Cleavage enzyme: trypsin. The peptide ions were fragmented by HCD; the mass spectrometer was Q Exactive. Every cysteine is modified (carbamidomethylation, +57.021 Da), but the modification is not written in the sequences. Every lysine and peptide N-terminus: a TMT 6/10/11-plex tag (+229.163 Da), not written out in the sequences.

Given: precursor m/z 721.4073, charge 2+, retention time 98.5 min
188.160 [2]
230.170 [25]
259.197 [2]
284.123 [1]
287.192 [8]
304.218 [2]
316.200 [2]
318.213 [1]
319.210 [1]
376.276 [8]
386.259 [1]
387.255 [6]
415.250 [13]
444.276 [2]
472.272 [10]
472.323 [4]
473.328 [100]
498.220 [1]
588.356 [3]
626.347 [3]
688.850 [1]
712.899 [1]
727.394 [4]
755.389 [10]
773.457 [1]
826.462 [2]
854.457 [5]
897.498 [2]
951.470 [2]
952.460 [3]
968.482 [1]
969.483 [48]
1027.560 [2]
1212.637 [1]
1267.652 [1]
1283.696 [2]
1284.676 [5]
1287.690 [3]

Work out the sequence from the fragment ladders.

With a charge of 2+, the precursor at m/z 721.4073 amounts to 1440.800 Da as a neutral molecule.

y ions read from the C-terminal end; the starting point is water plus a proton (19.018):
y1 376.276: +357.258 = K(+229.16)
y2 473.328: +97.052 = P
y3 588.356: +115.028 = D
y 1027.560: +439.204 = residues not identified by this step
From the last y ion up to MH+: 414.25 = tentatively A + N, or G + Q, after taking off the terminal +229.16, order unknown

b ladder as read from the N-terminus, with a proton (1.007) as the base:
b1 287.192: +286.185 = G with the terminal +229.16
b2 415.250: +128.058 = Q
b3 472.272: +57.022 = G
b5 626.347: +154.075 = tentatively G + P, order unknown
b6 755.389: +129.042 = E
b7 854.457: +99.068 = V
b8 969.483: +115.026 = D
Mass difference, last b ion to MH+ minus H2O: 454.31 = tentatively K(+229.16) + P, order unknown

So far the sequence reads GQG[gap 154.075]EVDPK, with masses in place of the unread parts.

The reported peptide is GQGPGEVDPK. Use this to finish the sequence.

154.075: PG, 154.074 by calculation
The whole peptide comes to 1440.798 Da, against 1440.800 measured.

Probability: 99%
Interpreted peaks: y2+ = 473.328 | b8+ = 969.483 | cleaved tag = 230.170 | b2+ = 415.250 | b6+ = 755.389 | b3+ = 472.272 | b1+ = 287.192 | y1+ = 376.276 | a2+ = 387.255 | b7+ = 854.457 | a6+ = 727.394 | b8-NH3+ = 952.460 | b5+ = 626.347 | y3+ = 588.356 | a3+ = 444.276 | b8-H2O+ = 951.470 | y8+ = 1027.560 | a7+ = 826.462 | a1+ = 259.197 | int. PGEVD = 498.220 | int. PGE = 284.123 | precursor-NH3++ = 712.899